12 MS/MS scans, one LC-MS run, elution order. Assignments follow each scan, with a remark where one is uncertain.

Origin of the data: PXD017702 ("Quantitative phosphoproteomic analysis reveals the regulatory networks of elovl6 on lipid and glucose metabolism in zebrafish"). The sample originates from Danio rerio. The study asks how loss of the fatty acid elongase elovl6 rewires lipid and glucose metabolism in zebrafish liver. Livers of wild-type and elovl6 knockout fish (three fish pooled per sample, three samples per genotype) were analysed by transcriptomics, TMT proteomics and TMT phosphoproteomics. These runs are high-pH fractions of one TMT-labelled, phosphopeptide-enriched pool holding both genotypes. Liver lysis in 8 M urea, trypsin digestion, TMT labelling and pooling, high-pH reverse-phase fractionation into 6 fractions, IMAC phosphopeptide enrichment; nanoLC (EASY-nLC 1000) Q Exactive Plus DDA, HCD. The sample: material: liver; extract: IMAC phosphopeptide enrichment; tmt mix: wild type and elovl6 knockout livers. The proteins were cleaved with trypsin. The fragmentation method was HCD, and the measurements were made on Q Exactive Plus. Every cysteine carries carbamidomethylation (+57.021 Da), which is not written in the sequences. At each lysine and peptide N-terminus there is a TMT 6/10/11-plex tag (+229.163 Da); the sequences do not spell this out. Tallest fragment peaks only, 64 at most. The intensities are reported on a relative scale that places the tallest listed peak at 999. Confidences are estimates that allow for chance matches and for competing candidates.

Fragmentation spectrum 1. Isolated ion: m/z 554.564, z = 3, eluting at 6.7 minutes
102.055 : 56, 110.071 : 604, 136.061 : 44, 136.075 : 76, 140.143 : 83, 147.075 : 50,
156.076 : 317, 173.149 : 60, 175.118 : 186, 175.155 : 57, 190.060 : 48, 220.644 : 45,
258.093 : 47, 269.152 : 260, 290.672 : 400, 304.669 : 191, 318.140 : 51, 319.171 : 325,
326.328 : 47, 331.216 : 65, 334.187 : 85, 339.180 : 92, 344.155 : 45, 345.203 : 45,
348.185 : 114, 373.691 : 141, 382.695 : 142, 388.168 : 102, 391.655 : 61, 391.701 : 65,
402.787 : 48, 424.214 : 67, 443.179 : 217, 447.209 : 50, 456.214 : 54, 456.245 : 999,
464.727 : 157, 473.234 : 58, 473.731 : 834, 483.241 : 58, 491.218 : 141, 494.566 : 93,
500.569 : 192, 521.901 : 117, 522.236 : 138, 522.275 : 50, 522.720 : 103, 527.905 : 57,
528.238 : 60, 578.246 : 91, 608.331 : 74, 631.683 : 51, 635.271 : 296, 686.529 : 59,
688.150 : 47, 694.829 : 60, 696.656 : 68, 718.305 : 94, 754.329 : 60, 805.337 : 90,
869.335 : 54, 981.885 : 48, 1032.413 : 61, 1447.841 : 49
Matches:
1) THS[Phospho]ASSM[Oxidation]GSGDGSR - 0.90
2) T[Phospho]HSASSM[Oxidation]GSGDGSR - 0.05
Bond coverage: 8 of 13
Ion assignments, assuming the first: [(175.118, "y1"), (319.171, "y3"), (491.218, "y5"), (578.246, "y6"), (391.655, "y8++"), (869.335, "y9"), (331.216, "b1"), (635.271, "b3"), (318.140, "b3++"), (718.305, "y8-CH4SO"), (805.337, "y9-CH4SO"), (269.152, "b3-H3PO4++"), (608.331, "b4-H3PO4"), (304.669, "b4-H3PO4++"), (348.185, "b5-H3PO4++"), (388.168, "b5-H2O++"), (391.701, "b6-H3PO4++"), (521.901, "parent-H3PO4+++"), (110.071, "imm H"), (522.236, "parent-H3PO4+++ 13C")]

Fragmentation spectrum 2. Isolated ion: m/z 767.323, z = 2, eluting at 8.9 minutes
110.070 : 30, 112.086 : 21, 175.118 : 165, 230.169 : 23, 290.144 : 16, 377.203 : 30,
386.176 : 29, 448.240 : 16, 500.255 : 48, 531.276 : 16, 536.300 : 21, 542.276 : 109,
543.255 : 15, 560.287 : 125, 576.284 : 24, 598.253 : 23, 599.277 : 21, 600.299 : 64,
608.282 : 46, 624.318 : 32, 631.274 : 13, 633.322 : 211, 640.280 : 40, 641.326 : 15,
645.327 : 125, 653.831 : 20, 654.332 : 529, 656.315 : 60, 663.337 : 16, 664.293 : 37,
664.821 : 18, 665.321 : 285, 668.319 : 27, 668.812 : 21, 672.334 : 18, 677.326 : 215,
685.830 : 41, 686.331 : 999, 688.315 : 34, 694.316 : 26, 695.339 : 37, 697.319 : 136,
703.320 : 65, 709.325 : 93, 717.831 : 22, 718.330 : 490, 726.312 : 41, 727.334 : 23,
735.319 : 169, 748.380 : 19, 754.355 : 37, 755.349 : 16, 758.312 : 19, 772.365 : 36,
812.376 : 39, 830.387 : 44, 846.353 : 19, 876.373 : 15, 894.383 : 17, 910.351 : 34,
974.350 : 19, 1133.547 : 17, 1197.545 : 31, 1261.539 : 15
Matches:
1) M[Oxidation]AM[Oxidation]S[Phospho]PDGGRDR - 0.99
Bond coverage: 6 of 10
Ion assignments: [(175.118, "y1"), (290.144, "y2"), (560.287, "y5"), (772.365, "y7"), (377.203, "b1"), (448.240, "b2"), (974.350, "b6"), (542.276, "y5-H2O"), (543.255, "y5-NH3"), (754.355, "y7-H2O"), (531.276, "b3-CH4SO"), (664.293, "b4-H3PO4"), (876.373, "b6-H3PO4"), (910.351, "b6-CH4SO"), (1261.539, "b10-H3PO4"), (631.274, "b10-H3PO4++"), (718.330, "parent-H3PO4++"), (735.319, "parent-CH4SO++"), (758.312, "parent-H2O++"), (386.176, "DGGR internal"), (598.253, "PDGGRD internal"), (112.086, "imm R-NH3"), (230.169, "whole tag")]

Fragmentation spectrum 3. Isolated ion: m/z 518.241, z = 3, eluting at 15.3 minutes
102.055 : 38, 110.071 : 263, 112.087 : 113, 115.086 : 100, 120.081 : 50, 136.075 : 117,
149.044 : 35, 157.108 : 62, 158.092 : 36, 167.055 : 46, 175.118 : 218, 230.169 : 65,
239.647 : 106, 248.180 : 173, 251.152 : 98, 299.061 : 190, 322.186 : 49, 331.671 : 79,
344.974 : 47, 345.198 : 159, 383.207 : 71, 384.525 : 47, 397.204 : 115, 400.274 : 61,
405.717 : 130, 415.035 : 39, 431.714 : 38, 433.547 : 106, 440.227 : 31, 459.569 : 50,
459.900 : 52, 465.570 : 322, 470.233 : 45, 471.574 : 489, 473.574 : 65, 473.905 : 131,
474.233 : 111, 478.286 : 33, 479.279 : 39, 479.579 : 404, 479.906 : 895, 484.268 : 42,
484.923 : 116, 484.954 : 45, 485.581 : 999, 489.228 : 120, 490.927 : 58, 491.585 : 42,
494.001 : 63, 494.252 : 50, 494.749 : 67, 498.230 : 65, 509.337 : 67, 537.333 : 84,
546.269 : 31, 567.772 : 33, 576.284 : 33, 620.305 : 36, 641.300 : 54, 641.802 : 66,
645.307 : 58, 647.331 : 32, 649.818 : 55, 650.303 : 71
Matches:
1) DRYES[Phospho]DRFR - 0.99
Bond coverage: 6 of 8
Ion assignments: [(175.118, "y1"), (322.186, "y2"), (478.286, "y3"), (239.647, "y3++"), (345.198, "b1"), (251.152, "b2++"), (397.204, "b4++"), (157.108, "y1-H2O"), (158.092, "y1-NH3"), (576.284, "y4-NH3"), (331.671, "y5-H3PO4++"), (484.268, "b2-NH3"), (647.331, "b3-NH3"), (431.714, "b5-H3PO4++"), (489.228, "b6-H3PO4++"), (485.581, "parent-H3PO4+++"), (102.055, "imm E"), (112.087, "imm R-NH3"), (120.081, "imm F"), (136.075, "imm Y"), (230.169, "whole tag")]

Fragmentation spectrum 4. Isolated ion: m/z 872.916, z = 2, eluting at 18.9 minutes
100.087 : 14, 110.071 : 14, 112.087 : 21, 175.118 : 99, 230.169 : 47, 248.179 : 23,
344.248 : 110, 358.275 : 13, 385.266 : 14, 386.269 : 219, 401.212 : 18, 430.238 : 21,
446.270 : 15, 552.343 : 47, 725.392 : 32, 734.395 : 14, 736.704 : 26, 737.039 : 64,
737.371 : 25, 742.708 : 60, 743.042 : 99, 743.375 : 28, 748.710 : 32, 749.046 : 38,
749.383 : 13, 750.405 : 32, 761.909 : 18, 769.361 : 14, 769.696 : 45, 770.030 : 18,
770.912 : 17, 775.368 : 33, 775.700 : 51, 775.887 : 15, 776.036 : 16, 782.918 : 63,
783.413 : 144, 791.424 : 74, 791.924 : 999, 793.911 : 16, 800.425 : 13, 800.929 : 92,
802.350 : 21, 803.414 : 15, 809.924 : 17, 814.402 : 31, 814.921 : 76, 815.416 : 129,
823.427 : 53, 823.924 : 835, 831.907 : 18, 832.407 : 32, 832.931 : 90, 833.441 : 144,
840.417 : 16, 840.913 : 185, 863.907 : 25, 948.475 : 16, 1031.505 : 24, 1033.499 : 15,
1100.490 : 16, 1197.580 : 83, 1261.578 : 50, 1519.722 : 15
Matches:
1) RPS[Phospho]M[Oxidation]DSVNSASLR - 0.99
Bond coverage: 5 of 12
Ion assignments: [(175.118, "y1"), (446.270, "y4"), (833.441, "y8"), (948.475, "y9"), (386.269, "b1"), (1031.505, "y10-CH4SO"), (1261.578, "y12-H3PO4"), (552.343, "b3-H3PO4"), (814.402, "b5-H3PO4"), (358.275, "a1"), (823.924, "parent-H3PO4++"), (840.913, "parent-CH4SO++"), (863.907, "parent-H2O++"), (112.087, "imm R-NH3"), (230.169, "whole tag")]

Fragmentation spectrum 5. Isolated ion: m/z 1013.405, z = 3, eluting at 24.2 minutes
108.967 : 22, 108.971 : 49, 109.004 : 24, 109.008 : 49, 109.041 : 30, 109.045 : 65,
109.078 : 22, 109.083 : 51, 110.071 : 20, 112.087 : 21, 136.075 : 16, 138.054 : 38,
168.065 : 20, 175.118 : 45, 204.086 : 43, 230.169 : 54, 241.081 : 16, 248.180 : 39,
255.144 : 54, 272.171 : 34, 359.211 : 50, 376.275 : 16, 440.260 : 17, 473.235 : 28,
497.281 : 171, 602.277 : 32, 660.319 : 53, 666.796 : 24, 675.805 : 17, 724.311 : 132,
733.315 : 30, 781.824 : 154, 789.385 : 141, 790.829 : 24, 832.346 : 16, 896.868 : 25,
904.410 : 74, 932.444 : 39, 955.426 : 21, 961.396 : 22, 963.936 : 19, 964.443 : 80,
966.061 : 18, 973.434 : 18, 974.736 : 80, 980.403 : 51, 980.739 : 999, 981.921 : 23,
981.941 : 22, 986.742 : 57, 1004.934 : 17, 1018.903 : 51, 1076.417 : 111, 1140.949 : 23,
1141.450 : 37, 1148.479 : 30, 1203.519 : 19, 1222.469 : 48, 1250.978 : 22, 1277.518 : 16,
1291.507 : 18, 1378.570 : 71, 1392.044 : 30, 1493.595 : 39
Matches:
1) ETMS[Phospho]EREEEDDTEEDDYEGPAPR - 0.75
2) ET[Phospho]MSEREEEDDTEEDDYEGPAPR - 0.20
Ion assignments, assuming the first: [(175.118, "y1"), (272.171, "y2"), (440.260, "y4"), (497.281, "y5"), (789.385, "y7"), (904.410, "y8"), (1148.479, "y10"), (1277.518, "y11"), (1378.570, "y12"), (1493.595, "y13"), (1140.949, "y19++"), (359.211, "b1"), (255.144, "y2-NH3"), (1291.507, "y22-H3PO4++"), (660.319, "b4-H3PO4"), (473.235, "b6-H3PO4++"), (602.277, "b8-H3PO4++"), (666.796, "b9-H3PO4++"), (724.311, "b10-H3PO4++"), (781.824, "b11-H3PO4++"), (832.346, "b12-H3PO4++"), (896.868, "b13-H3PO4++"), (961.396, "b14-H3PO4++"), (1018.903, "b15-H3PO4++"), (1222.469, "b18-H3PO4++"), (1250.978, "b19-H3PO4++"), (980.739, "parent-H3PO4+++"), (112.087, "imm R-NH3"), (136.075, "imm Y"), (230.169, "whole tag"), (1141.450, "y19++ 13C")]

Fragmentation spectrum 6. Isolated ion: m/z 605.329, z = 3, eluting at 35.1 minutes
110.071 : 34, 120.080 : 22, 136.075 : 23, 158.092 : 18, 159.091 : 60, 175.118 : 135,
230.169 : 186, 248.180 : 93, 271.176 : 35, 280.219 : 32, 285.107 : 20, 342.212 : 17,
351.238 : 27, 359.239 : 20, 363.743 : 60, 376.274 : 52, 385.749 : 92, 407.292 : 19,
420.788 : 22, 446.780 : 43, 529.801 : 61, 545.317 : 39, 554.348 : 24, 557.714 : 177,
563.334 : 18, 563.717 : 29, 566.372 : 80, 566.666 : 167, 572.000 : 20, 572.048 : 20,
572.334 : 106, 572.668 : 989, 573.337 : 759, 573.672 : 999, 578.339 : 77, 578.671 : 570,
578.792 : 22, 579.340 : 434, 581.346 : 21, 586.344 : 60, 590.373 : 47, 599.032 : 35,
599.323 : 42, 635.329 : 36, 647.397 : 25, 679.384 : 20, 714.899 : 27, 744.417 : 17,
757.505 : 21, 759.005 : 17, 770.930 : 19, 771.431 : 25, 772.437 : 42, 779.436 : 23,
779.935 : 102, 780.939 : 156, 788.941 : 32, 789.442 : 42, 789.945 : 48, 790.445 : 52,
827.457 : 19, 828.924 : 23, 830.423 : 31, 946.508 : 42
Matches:
1) KGGS[Phospho]SSNLWALR - 0.98
Bond coverage: 7 of 11
Ion assignments: [(175.118, "y1"), (359.239, "y3"), (545.317, "y4"), (772.437, "y6"), (946.508, "y8"), (351.238, "b3++"), (578.792, "b7++"), (635.329, "b8++"), (158.092, "y1-NH3"), (271.176, "y2-NH3"), (342.212, "y3-NH3"), (385.749, "b4-H3PO4++"), (529.801, "b7-H3PO4++"), (586.344, "b8-H3PO4++"), (679.384, "b9-H3PO4++"), (714.899, "b10-H3PO4++"), (572.668, "parent-H3PO4+++"), (599.323, "parent-H2O+++"), (159.091, "imm W"), (230.169, "whole tag")]

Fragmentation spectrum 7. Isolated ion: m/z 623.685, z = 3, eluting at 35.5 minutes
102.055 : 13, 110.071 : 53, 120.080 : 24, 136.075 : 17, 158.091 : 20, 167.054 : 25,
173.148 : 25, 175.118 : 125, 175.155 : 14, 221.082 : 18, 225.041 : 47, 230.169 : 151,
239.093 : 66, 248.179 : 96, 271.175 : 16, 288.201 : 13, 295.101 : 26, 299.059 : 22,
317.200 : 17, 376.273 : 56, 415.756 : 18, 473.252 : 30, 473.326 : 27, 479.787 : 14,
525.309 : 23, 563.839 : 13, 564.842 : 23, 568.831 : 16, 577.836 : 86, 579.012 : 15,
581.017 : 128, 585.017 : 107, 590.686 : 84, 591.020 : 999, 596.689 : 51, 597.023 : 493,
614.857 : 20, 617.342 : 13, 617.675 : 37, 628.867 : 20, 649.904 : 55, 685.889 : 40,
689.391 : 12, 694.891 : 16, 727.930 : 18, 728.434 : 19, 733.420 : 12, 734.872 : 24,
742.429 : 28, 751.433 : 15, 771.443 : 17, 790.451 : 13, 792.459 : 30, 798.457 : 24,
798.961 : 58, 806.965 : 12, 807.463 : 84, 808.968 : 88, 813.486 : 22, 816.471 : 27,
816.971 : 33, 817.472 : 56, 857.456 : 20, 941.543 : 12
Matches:
1) SSS[Phospho]KQGLQNLLR - 0.60
2) SS[Phospho]SKQGLQNLLR - 0.40
Ion assignments, assuming the first: [(175.118, "y1"), (288.201, "y2"), (813.486, "y7"), (941.543, "y8"), (649.904, "y9++"), (317.200, "b1"), (734.872, "b9++"), (158.091, "y1-NH3"), (271.175, "y2-NH3"), (727.930, "y11-H3PO4++"), (473.252, "b3-H3PO4"), (415.756, "b4-H3PO4++"), (479.787, "b5-H3PO4++"), (564.842, "b7-H3PO4++"), (628.867, "b8-H3PO4++"), (685.889, "b9-H3PO4++"), (742.429, "b10-H3PO4++"), (798.961, "b11-H3PO4++"), (591.020, "parent-H3PO4+++"), (617.675, "parent-H2O+++"), (230.169, "whole tag"), (728.434, "y11-H3PO4++ 13C")]

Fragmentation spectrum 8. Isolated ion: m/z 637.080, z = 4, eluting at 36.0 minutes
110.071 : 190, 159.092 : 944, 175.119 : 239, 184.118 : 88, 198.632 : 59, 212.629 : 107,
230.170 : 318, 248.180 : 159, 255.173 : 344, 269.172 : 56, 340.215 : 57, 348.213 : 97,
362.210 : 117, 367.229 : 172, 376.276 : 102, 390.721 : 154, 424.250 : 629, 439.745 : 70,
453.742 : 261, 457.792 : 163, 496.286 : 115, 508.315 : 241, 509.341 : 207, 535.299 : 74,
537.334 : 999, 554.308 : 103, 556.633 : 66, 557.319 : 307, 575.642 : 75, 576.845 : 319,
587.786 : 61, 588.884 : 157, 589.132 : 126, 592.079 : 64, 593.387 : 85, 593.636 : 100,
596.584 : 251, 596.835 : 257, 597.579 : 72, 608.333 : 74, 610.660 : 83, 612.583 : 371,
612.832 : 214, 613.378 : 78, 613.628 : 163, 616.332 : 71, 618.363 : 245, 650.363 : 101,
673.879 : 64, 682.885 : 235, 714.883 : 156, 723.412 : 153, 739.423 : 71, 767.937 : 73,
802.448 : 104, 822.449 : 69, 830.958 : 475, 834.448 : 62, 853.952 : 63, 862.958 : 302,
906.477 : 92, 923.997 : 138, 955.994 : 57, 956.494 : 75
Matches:
1) HGLWGS[Phospho]GLEM[Oxidation]HTKPWVR - 0.99
Bond coverage: 12 of 16
Ion assignments: [(175.119, "y1"), (557.319, "y4"), (457.792, "y5++"), (508.315, "y6++"), (576.845, "y7++"), (650.363, "y8++"), (714.883, "y9++"), (367.229, "b1"), (184.118, "b1++"), (424.250, "b2"), (212.629, "b2++"), (537.334, "b3"), (269.172, "b3++"), (723.412, "b4"), (362.210, "b4++"), (390.721, "b5++"), (618.363, "y8-CH4SO++"), (682.885, "y9-CH4SO++"), (834.448, "y12-H3PO4++"), (862.958, "y13-H3PO4++"), (955.994, "y14-H3PO4++"), (906.477, "b7-H3PO4"), (453.742, "b7-H3PO4++"), (509.341, "a3"), (612.583, "parent-H3PO4++++"), (110.071, "imm H"), (159.092, "imm W"), (230.170, "whole tag"), (612.832, "parent-H3PO4++++ 13C"), (956.494, "y14-H3PO4++ 13C")]

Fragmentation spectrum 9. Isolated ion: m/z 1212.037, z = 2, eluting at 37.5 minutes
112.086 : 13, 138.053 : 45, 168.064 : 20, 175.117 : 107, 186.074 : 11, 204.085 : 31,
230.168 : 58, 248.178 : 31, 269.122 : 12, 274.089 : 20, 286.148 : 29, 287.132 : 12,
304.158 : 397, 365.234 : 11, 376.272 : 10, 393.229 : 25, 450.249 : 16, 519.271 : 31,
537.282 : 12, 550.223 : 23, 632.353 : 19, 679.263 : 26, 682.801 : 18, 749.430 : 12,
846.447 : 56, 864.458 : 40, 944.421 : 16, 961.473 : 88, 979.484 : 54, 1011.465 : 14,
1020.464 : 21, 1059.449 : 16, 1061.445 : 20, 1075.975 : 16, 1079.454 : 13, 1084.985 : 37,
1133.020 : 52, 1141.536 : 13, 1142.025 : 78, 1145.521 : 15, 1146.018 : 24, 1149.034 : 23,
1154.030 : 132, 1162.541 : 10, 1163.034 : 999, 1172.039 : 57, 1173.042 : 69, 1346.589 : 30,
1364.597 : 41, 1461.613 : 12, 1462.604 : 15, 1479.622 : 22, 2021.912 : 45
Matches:
1) YGS[Phospho]IVDDERLSAEEMDER - 0.99
Bond coverage: 9 of 17
Ion assignments: [(175.117, "y1"), (304.158, "y2"), (550.223, "y4"), (679.263, "y5"), (1079.454, "y9"), (1364.597, "y11"), (682.801, "y11++"), (1479.622, "y12"), (393.229, "b1"), (450.249, "b2"), (944.421, "b6"), (1059.449, "b7"), (286.148, "y2-H2O"), (287.132, "y2-NH3"), (1061.445, "y9-H2O"), (1346.589, "y11-H2O"), (1461.613, "y12-H2O"), (1462.604, "y12-NH3"), (519.271, "b3-H3PO4"), (632.353, "b4-H3PO4"), (846.447, "b6-H3PO4"), (961.473, "b7-H3PO4"), (2021.912, "b16-H3PO4"), (1011.465, "b16-H3PO4++"), (1075.975, "b17-H3PO4++"), (365.234, "a1"), (1163.034, "parent-H3PO4++"), (112.086, "imm R-NH3"), (230.168, "whole tag")]

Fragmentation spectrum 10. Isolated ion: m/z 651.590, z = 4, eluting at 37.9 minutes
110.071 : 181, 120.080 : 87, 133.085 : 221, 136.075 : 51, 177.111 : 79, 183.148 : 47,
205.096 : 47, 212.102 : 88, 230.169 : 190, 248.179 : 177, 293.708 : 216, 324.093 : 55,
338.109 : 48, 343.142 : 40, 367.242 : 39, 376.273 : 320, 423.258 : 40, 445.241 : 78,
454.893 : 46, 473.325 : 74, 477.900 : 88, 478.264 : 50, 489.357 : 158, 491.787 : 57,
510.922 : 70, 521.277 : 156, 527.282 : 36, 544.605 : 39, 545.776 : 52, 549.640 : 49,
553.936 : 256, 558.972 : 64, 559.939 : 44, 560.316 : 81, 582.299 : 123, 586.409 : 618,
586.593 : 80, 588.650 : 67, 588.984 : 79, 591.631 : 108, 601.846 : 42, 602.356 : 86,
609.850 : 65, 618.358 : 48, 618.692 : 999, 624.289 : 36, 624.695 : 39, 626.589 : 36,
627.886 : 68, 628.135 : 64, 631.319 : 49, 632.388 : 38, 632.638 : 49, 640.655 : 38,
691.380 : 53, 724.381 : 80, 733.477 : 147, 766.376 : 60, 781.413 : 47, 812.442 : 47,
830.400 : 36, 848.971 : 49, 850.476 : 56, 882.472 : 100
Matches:
1) GSNHY[Phospho]KHS[Phospho]VEIFPLK - 0.50
2) GS[Phospho]NHYKHS[Phospho]VEIFPLK - 0.30
3) GS[Phospho]NHY[Phospho]KHSVEIFPLK - 0.10
Ion assignments, assuming the first: [(376.273, "y1"), (489.357, "y2"), (586.409, "y3"), (293.708, "y3++"), (733.477, "y4"), (367.242, "y4++"), (454.893, "b7+++"), (586.593, "b10+++"), (624.289, "b11+++"), (830.400, "b10-H3PO4++"), (110.071, "imm H"), (120.080, "imm F"), (136.075, "imm Y"), (230.169, "whole tag")]

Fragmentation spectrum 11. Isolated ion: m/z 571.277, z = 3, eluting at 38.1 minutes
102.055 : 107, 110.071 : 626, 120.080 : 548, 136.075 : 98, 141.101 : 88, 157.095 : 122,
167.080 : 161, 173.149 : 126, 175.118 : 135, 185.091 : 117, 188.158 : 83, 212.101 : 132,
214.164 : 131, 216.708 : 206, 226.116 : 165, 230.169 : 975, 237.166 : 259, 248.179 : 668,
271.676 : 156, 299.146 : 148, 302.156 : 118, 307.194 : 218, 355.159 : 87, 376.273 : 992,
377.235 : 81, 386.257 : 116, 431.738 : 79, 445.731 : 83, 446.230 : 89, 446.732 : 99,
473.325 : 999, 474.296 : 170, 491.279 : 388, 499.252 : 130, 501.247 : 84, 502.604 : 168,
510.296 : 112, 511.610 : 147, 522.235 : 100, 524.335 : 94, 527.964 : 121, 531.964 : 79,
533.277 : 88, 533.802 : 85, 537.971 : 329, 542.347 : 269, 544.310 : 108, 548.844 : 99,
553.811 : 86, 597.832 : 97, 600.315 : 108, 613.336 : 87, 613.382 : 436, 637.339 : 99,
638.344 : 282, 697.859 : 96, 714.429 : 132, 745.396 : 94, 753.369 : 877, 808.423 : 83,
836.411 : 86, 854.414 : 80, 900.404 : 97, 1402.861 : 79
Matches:
1) FNFDM[Oxidation]TAS[Phospho]PK - 0.99
Bond coverage: 7 of 9
Ion assignments: [(376.273, "y1"), (473.325, "y2"), (237.166, "y2++"), (377.235, "b1"), (491.279, "b2"), (638.344, "b3"), (753.369, "b4"), (900.404, "b5"), (542.347, "y3-H3PO4"), (271.676, "y3-H3PO4++"), (613.382, "y4-H3PO4"), (307.194, "y4-H3PO4++"), (714.429, "y5-H3PO4"), (836.411, "b5-CH4SO"), (120.080, "imm F"), (230.169, "whole tag")]

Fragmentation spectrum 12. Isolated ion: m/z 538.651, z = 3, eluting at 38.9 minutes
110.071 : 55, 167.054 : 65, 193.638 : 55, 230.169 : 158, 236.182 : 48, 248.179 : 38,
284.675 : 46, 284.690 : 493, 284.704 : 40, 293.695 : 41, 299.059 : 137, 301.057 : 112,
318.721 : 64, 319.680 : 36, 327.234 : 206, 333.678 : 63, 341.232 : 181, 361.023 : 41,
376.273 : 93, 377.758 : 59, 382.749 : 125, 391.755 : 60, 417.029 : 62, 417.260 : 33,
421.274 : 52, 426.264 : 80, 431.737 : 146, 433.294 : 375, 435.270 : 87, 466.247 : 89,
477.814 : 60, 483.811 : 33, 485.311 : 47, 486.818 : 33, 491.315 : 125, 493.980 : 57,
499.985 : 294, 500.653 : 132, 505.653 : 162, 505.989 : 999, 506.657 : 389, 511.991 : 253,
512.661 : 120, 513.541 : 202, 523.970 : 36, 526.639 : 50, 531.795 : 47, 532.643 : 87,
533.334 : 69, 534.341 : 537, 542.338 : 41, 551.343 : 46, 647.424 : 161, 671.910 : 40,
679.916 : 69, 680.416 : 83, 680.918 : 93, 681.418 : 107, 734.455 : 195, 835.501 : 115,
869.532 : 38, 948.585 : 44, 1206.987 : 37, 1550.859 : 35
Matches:
1) RIS[Phospho]ITSLTGK - 0.99
Bond coverage: 8 of 9
Ion assignments: [(376.273, "y1"), (433.294, "y2"), (534.341, "y3"), (647.424, "y4"), (734.455, "y5"), (835.501, "y6"), (948.585, "y7"), (193.638, "b1++"), (333.678, "b3++"), (284.690, "b3-H3PO4++"), (341.232, "b4-H3PO4++"), (391.755, "b5-H3PO4++"), (431.737, "b5-H2O++"), (869.532, "b6-H3PO4"), (435.270, "b6-H3PO4++"), (531.795, "b7-H2O++"), (542.338, "b8-H3PO4++"), (505.989, "parent-H3PO4+++"), (532.643, "parent-H2O+++"), (230.169, "whole tag")]